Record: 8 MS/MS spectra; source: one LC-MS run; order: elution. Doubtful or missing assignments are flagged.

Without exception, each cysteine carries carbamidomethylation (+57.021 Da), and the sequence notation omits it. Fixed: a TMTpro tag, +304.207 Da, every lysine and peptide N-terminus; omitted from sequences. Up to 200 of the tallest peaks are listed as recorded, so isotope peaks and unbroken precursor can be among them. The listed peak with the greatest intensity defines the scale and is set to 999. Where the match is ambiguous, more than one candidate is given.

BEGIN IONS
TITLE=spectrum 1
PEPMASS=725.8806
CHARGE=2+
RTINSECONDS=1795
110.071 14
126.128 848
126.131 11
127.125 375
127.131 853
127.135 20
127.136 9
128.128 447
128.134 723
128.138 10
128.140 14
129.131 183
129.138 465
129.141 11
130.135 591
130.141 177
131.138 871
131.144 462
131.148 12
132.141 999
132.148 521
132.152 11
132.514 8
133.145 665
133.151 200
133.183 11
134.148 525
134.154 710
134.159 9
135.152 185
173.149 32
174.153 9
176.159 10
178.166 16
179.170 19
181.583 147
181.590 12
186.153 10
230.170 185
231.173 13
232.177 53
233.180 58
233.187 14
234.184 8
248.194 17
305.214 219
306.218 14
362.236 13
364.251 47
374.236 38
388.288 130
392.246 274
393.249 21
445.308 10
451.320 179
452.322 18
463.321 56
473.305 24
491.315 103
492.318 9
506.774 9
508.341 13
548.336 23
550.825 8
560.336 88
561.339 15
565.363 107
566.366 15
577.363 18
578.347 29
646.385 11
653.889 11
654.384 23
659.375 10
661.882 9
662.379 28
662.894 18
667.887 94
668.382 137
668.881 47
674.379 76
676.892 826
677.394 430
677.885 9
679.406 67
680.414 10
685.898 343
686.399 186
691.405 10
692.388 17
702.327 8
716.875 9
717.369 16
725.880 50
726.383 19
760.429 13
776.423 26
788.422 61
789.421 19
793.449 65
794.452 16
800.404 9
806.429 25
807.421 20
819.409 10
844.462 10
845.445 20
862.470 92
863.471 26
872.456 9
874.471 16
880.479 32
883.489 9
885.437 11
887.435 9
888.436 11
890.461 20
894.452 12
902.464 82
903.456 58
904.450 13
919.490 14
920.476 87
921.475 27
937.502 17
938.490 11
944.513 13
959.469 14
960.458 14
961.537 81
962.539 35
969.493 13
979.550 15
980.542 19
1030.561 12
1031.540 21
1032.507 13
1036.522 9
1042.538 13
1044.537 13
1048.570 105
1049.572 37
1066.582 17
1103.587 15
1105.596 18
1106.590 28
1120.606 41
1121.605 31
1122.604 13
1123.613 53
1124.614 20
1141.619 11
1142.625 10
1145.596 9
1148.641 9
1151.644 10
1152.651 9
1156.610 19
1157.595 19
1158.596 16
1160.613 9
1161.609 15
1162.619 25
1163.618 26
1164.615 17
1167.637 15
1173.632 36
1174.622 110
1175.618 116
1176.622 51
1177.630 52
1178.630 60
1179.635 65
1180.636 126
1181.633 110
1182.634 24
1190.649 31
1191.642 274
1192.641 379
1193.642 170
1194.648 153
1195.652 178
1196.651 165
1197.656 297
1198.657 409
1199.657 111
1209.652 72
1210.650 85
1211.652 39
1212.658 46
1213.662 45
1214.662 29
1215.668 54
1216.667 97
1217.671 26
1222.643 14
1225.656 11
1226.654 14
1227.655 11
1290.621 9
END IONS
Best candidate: SVS(+79.97)NNNK - 95%
Modifications: phosphorylation on S3; Elemental formula: C45[13C]14H102N13[15N]4O22P; Calculated monoisotopic mass: 1449.7474 Da
Peak labels: 451.320 [y_1]; 565.363 [y_2]; 679.406 [y_3]; 793.449 [y_4]; 392.246 [b_1]; 491.315 [b_2]; 548.336 [y_2-NH3]; 662.379 [y_3-NH3]; 776.423 [y_4-NH3]; 862.470 [y_5-H3PO4]; 961.537 [y_6-H3PO4]; 473.305 [b_2-H2O]; 560.336 [b_3-H3PO4]; 674.379 [b_4-H3PO4]; 788.422 [b_5-H3PO4]; 902.464 [b_6-H3PO4]; 364.251 [a_1]; 463.321 [a_2]; 676.892 [p-H3PO4^2+]; 716.875 [p-H2O^2+]; 717.369 [p-NH3^2+]; 725.880 [p^2+]; 305.214 [whole tag]; 126.128 [reporter]; 126.131 [reporter]; 127.125 [reporter]; 127.131 [reporter]; 127.135 [reporter]; 127.136 [reporter]; 128.128 [reporter]; 128.134 [reporter]; 128.138 [reporter]; 128.140 [reporter]; 129.131 [reporter]; 129.138 [reporter]; 129.141 [reporter]; 130.135 [reporter]; 130.141 [reporter]; 131.138 [reporter]; 131.144 [reporter]; 131.148 [reporter]; 132.141 [reporter]; 132.148 [reporter]; 132.152 [reporter]; 133.145 [reporter]; 133.151 [reporter]; 134.148 [reporter]; 134.154 [reporter]; 134.159 [reporter]; 135.152 [reporter]; 306.218 [whole tag iso1]; 393.249 [b_1 iso1]; 452.322 [y_1 iso1]; 492.318 [b_2 iso1]; 561.339 [b_3-H3PO4 iso1]; 566.366 [y_2 iso1]; 677.394 [p-H3PO4^2+ iso1]; 680.414 [y_3 iso1]; 726.383 [p^2+ iso1]; 789.421 [b_5-H3PO4 iso1]; 794.452 [y_4 iso1]; 863.471 [y_5-H3PO4 iso1]; 962.539 [y_6-H3PO4 iso1]

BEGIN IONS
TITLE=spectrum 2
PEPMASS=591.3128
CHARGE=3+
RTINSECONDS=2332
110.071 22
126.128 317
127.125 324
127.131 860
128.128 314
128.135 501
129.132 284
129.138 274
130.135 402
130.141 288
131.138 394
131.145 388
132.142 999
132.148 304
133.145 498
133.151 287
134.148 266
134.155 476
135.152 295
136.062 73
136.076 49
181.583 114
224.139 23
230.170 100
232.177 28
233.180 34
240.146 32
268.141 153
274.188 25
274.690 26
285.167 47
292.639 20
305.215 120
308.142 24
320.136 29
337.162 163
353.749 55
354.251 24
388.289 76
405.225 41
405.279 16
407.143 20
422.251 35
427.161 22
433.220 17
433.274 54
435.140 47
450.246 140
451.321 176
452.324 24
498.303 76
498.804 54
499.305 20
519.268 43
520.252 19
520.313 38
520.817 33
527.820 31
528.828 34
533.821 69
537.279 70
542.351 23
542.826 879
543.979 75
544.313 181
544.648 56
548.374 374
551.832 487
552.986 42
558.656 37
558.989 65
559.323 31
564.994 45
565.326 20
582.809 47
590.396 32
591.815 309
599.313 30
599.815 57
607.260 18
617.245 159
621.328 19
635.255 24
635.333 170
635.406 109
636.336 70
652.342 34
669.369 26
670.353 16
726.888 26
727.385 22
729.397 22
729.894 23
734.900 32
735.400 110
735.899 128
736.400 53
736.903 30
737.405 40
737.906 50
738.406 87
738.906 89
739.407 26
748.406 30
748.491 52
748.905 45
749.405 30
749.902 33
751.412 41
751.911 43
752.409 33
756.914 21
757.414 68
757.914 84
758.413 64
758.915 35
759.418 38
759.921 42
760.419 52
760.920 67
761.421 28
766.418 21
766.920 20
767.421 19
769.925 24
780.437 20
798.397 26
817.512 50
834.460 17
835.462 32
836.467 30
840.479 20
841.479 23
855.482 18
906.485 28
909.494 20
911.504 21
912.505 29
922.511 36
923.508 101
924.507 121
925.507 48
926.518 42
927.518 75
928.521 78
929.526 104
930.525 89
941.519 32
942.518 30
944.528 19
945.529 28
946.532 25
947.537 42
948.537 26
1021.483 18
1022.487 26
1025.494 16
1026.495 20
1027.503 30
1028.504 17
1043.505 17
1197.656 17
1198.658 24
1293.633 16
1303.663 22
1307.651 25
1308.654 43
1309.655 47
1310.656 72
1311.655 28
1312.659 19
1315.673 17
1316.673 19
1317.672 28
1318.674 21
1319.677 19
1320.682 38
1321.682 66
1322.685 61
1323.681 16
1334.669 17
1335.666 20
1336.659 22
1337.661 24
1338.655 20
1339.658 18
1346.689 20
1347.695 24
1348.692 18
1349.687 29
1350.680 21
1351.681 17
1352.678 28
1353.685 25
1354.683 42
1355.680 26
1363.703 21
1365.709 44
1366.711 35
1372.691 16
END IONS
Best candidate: QSDYTS(+79.97)VRK - 25%; alternatively QSDYT(+79.97)SVRK - 20%; alternatively QSDY(+79.97)TSVRK - 15%
These differ only in where the modification sits.
Peak labels (best match): 451.321 [y_1]; 353.749 [y_3^2+]; 433.274 [b_1]; 635.333 [b_3]; 798.397 [b_4]; 855.482 [y_4-H2O]; 405.279 [a_1]; 558.656 [p-H3PO4^3+]; 136.076 [Y immonium]; 305.215 [whole tag]; 126.128 [reporter]; 127.125 [reporter]; 127.131 [reporter]; 128.128 [reporter]; 128.135 [reporter]; 129.132 [reporter]; 129.138 [reporter]; 130.135 [reporter]; 130.141 [reporter]; 131.138 [reporter]; 131.145 [reporter]; 132.142 [reporter]; 132.148 [reporter]; 133.145 [reporter]; 133.151 [reporter]; 134.148 [reporter]; 134.155 [reporter]; 135.152 [reporter]; 354.251 [y_3^2+ iso1]; 452.324 [y_1 iso1]; 558.989 [p-H3PO4^3+ iso1]; 559.323 [p-H3PO4^3+ iso2]; 636.336 [b_3 iso1]

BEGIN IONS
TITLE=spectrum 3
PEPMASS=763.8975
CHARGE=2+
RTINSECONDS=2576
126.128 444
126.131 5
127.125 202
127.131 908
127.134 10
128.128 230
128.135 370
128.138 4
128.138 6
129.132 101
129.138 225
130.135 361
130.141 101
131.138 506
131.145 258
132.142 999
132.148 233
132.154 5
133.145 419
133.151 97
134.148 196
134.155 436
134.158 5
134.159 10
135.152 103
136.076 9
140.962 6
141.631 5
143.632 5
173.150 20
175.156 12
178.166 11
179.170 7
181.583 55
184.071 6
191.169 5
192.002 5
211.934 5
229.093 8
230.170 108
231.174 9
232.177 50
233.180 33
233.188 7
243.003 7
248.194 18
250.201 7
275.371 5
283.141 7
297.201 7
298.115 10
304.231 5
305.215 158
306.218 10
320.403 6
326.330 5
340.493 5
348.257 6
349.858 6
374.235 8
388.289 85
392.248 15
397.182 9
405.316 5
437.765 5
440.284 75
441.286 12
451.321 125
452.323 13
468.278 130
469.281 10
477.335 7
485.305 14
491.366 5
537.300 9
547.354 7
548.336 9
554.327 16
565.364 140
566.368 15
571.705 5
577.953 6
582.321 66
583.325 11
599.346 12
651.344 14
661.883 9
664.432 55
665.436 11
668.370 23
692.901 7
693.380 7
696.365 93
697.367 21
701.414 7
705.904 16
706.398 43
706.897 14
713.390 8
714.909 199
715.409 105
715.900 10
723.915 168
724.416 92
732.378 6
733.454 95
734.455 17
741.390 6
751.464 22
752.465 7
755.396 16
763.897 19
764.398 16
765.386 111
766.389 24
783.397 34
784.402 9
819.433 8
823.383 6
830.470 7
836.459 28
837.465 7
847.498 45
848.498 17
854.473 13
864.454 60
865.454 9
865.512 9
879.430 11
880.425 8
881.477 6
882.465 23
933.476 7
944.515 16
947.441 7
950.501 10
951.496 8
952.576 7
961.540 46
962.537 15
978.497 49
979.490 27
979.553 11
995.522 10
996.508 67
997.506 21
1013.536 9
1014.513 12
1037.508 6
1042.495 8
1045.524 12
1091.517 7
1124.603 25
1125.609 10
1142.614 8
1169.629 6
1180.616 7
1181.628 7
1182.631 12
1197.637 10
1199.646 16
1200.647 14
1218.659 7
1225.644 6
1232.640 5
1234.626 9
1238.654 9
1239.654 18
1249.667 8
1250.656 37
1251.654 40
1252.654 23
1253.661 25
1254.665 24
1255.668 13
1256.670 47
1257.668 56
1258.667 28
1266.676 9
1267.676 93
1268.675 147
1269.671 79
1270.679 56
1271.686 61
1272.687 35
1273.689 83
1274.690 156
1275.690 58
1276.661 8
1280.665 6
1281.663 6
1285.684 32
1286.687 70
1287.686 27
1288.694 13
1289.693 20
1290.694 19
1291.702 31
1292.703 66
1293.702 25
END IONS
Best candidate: YNNS(+79.97)VNK - 85%
Modifications: phosphorylation on S4; Elemental formula: C51[13C]14H106N13[15N]4O22P; Calculated monoisotopic mass: 1525.7787 Da
Peak labels: 451.321 [y_1]; 565.364 [y_2]; 664.432 [y_3]; 468.278 [b_1]; 582.321 [b_2]; 696.365 [b_3]; 547.354 [y_2-H2O]; 548.336 [y_2-NH3]; 733.454 [y_4-H3PO4]; 847.498 [y_5-H3PO4]; 961.540 [y_6-H3PO4]; 1042.495 [y_6-NH3]; 864.454 [b_5-H3PO4]; 978.497 [b_6-H3PO4]; 440.284 [a_1]; 554.327 [a_2]; 668.370 [a_3]; 714.909 [p-H3PO4^2+]; 763.897 [p^2+]; 136.076 [Y immonium]; 305.215 [whole tag]; 126.128 [reporter]; 126.131 [reporter]; 127.125 [reporter]; 127.131 [reporter]; 127.134 [reporter]; 128.128 [reporter]; 128.135 [reporter]; 128.138 [reporter]; 128.138 [reporter]; 129.132 [reporter]; 129.138 [reporter]; 130.135 [reporter]; 130.141 [reporter]; 131.138 [reporter]; 131.145 [reporter]; 132.142 [reporter]; 132.148 [reporter]; 132.154 [reporter]; 133.145 [reporter]; 133.151 [reporter]; 134.148 [reporter]; 134.155 [reporter]; 134.158 [reporter]; 134.159 [reporter]; 135.152 [reporter]; 306.218 [whole tag iso1]; 441.286 [a_1 iso1]; 452.323 [y_1 iso1]; 469.281 [b_1 iso1]; 566.368 [y_2 iso1]; 583.325 [b_2 iso1]; 665.436 [y_3 iso1]; 697.367 [b_3 iso1]; 715.409 [p-H3PO4^2+ iso1]; 734.455 [y_4-H3PO4 iso1]; 764.398 [p^2+ iso1]; 848.498 [y_5-H3PO4 iso1]; 865.454 [b_5-H3PO4 iso1]; 962.537 [y_6-H3PO4 iso1]

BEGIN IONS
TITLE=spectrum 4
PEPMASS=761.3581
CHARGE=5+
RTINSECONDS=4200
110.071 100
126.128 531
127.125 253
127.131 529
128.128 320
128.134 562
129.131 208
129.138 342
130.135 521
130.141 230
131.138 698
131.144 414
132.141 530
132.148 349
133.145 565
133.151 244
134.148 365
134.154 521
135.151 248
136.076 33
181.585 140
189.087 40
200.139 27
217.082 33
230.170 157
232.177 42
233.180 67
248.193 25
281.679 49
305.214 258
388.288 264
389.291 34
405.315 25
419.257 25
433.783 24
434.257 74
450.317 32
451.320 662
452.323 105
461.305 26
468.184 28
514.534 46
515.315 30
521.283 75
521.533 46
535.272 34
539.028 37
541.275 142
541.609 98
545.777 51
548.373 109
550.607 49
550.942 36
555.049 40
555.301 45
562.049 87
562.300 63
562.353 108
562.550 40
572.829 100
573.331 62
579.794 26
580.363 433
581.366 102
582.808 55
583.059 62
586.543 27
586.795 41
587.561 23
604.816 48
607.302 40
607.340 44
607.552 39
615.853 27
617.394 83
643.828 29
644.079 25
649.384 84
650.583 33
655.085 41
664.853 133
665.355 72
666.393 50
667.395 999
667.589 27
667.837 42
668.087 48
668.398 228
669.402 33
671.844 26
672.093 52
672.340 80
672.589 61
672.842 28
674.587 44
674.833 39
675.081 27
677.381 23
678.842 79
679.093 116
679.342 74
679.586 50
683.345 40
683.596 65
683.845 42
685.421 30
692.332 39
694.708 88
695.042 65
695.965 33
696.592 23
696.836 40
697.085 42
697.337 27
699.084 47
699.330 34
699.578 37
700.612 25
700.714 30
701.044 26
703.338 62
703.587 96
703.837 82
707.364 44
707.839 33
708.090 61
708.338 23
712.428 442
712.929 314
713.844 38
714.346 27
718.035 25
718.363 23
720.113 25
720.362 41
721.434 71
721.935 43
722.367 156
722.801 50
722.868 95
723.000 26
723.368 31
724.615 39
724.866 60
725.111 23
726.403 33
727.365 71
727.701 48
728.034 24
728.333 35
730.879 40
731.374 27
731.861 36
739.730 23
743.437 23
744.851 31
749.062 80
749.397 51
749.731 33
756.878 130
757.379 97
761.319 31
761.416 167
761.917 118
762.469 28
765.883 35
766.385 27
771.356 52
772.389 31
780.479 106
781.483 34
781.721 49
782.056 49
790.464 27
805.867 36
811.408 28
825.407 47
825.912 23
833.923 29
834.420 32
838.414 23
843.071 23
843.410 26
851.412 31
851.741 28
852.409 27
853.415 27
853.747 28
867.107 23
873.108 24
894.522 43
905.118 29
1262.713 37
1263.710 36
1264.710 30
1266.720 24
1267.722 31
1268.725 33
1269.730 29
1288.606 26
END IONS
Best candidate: not identified

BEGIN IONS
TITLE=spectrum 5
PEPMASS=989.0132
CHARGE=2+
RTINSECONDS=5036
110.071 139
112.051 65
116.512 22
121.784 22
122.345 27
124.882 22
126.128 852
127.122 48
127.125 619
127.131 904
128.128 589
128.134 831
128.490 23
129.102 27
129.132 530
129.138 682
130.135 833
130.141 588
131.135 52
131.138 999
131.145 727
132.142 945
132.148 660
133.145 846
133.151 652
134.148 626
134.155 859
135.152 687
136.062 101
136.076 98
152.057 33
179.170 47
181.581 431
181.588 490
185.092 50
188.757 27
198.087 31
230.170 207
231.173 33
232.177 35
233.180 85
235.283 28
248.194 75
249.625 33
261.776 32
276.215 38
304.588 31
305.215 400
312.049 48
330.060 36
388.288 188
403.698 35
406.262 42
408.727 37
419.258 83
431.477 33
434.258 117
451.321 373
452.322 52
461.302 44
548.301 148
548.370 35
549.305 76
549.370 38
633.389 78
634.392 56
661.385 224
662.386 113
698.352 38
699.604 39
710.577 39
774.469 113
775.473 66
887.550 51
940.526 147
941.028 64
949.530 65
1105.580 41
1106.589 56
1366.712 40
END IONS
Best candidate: ENILLS(+79.97)NENDK - 85%
Modifications: phosphorylation on S6; Elemental formula: C69[13C]14H140N17[15N]4O31P; Calculated monoisotopic mass: 1976.0113 Da
Peak labels: 451.321 [y_1]; 434.258 [b_1]; 548.301 [b_2]; 661.385 [b_3]; 774.469 [b_4]; 887.550 [b_5]; 1105.580 [y_7-H3PO4]; 406.262 [a_1]; 633.389 [a_3]; 305.215 [whole tag]; 126.128 [reporter]; 127.122 [reporter]; 127.125 [reporter]; 127.131 [reporter]; 128.128 [reporter]; 128.134 [reporter]; 129.132 [reporter]; 129.138 [reporter]; 130.135 [reporter]; 130.141 [reporter]; 131.135 [reporter]; 131.138 [reporter]; 131.145 [reporter]; 132.142 [reporter]; 132.148 [reporter]; 133.145 [reporter]; 133.151 [reporter]; 134.148 [reporter]; 134.155 [reporter]; 135.152 [reporter]; 452.322 [y_1 iso1]; 549.305 [b_2 iso1]; 634.392 [a_3 iso1]; 662.386 [b_3 iso1]; 775.473 [b_4 iso1]

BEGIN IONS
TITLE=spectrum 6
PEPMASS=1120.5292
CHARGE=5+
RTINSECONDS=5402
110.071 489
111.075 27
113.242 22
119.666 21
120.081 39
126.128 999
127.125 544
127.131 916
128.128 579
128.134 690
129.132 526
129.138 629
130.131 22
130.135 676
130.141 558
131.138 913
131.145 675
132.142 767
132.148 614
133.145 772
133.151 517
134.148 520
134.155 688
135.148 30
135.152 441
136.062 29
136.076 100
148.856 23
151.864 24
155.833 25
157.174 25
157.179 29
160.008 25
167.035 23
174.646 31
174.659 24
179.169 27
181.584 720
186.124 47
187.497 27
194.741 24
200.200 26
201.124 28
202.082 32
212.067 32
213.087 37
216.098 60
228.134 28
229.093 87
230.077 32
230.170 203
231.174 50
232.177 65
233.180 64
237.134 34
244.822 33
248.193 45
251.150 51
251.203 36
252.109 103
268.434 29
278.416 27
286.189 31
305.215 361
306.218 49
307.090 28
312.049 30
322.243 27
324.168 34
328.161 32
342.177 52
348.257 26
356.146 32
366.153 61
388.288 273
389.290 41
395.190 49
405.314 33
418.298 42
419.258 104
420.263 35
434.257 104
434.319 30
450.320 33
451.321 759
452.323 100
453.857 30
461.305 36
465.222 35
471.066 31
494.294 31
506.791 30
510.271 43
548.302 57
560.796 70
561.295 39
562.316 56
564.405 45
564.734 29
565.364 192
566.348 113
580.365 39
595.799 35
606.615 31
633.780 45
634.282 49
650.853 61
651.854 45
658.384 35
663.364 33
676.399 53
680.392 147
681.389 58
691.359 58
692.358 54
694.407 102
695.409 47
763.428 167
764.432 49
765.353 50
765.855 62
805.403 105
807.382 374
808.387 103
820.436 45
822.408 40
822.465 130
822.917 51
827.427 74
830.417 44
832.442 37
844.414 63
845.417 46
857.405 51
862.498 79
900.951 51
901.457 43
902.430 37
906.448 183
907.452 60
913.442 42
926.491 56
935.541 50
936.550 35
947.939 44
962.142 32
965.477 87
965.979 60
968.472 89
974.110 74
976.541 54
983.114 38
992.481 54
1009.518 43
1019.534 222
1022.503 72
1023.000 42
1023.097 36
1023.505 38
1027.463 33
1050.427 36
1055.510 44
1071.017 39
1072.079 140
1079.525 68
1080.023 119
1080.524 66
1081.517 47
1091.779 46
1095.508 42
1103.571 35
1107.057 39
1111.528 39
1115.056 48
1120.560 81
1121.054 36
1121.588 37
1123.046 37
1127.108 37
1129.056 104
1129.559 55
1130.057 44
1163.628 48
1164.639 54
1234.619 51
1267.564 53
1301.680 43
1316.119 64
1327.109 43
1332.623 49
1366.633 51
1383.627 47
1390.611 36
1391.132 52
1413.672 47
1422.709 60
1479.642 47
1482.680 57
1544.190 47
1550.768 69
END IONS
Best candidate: no peptide assigned

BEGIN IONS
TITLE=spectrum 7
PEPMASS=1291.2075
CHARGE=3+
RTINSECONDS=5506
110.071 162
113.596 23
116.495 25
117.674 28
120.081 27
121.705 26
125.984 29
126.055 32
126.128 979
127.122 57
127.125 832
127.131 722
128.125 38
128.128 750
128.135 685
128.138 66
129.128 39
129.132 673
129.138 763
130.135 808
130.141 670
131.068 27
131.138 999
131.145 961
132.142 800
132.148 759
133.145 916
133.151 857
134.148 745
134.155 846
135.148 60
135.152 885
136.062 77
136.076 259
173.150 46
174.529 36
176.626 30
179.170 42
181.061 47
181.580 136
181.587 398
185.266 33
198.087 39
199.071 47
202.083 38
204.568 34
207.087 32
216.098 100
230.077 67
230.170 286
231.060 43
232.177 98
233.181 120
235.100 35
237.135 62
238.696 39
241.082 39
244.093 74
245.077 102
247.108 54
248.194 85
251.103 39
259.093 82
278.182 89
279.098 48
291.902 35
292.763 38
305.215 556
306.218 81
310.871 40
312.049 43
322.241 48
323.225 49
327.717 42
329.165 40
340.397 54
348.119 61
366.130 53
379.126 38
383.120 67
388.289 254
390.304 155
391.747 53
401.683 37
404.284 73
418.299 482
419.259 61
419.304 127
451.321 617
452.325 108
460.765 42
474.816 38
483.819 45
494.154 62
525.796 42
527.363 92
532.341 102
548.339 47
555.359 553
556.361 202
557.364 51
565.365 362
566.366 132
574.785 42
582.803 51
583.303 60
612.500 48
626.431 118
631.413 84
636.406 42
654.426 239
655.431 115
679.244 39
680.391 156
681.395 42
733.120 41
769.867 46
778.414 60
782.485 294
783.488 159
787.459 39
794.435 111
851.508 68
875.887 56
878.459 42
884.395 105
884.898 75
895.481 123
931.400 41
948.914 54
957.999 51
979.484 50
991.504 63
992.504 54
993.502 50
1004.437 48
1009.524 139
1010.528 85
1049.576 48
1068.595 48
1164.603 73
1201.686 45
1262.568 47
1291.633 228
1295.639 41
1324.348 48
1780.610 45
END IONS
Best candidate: unassigned

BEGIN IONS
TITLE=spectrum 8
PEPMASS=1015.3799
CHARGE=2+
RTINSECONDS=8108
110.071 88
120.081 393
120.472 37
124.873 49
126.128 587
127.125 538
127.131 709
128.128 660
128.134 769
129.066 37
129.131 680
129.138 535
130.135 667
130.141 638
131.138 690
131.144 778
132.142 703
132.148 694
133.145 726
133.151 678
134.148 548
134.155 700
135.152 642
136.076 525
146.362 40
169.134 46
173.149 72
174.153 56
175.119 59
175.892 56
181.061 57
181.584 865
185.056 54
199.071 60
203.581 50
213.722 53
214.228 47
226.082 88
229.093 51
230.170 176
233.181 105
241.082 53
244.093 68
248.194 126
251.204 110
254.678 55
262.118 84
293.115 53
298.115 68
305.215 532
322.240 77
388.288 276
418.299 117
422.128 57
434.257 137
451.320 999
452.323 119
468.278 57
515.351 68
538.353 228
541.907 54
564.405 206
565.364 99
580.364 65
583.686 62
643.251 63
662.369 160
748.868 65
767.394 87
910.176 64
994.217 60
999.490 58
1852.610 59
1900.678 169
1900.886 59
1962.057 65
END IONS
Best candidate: unassigned

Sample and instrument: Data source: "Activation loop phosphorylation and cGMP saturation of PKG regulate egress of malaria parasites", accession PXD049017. The sample comes from Plasmodium falciparum 3D7. The study examines how stimulation loop phosphorylation (T695) and cGMP binding regulate the Plasmodium falciparum cGMP-dependent protein kinase PKG during egress. Schizonts from a PKG-GFP control line and rapamycin-treated T695A and T695E mutant lines were synchronised with compound 2, released for 15 minutes, and profiled by TMTpro 18-plex phosphoproteomics. All conditions are mixed in each run. The sample: strain: 3D7; material: schizonts; treatment: compound 2 for 2 h then washout for 15 min; extract: phosphopeptides (SMOAC TiO2 and Fe-NTA), high pH reversed-phase fraction; tmt mix: PKG-GFP control, pkg T695A and pkg T695E lines (rapamycin treated), 3 biological x 2 technical replicates; fraction: 4. Peptides were produced with trypsin as the protease. MS/MS on Orbitrap Eclipse, fragmentation by HCD.